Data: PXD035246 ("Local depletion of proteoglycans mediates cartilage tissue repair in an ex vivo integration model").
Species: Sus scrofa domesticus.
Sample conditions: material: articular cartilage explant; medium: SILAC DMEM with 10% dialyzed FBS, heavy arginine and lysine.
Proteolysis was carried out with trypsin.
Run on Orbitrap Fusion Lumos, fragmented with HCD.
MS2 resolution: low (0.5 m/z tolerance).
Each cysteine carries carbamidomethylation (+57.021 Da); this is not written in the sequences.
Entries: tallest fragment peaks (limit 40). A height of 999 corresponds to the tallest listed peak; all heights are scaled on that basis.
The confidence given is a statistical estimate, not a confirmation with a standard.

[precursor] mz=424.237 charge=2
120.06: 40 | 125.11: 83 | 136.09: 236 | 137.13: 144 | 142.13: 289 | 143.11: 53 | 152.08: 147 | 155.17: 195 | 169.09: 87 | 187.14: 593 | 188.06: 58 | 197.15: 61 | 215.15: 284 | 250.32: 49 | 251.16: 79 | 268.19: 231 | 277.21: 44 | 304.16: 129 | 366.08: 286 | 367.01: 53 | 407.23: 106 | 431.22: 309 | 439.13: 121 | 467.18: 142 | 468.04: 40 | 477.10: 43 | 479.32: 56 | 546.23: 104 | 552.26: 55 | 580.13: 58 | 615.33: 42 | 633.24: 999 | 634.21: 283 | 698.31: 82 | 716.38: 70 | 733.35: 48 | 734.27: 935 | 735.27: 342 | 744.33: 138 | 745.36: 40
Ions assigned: 155.17: y(1), 268.19: y(2), 431.22: y(3), 546.23: y(4), 633.24: y(5), 734.27: y(6), 215.15: b(2), 580.13: b(5), 251.16: y(2)-NH3, 615.33: y(5)-H2O, 716.38: y(6)-H2O, 197.15: b(2)-H2O, 187.14: a(2), 552.26: a(5), 136.09: immonium Y, 634.21: y(5) 13C, 735.27: y(6) 13C
First choice: LTSDYLK[Label:13C(6)15N(2)], 0.99
Explained intensity: 68%; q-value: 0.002; Source protein: Hyaluronan and proteoglycan link protein 1 (HAPLN1, P10859); Protein's organism: Sus scrofa